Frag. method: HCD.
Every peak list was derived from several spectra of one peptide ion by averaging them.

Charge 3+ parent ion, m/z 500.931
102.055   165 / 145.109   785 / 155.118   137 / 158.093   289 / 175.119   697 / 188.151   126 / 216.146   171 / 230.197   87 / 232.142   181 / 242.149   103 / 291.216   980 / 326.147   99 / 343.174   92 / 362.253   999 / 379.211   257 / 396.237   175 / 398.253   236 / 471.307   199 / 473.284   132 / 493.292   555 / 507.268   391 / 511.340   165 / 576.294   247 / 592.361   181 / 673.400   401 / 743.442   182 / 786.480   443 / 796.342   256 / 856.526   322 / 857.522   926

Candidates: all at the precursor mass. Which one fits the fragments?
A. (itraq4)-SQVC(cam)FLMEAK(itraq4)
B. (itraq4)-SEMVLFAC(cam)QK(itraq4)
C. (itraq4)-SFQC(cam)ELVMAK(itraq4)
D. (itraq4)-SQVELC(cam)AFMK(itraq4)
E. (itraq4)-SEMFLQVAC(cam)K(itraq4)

Answer: C

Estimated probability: 0.99
Ion assignments:
102.055	immonium E
145.109	whole tag
232.142	b1
291.216	y1
362.253	y2
379.211	b2
493.292	y3
507.268	b3
592.361	y4
796.342	b5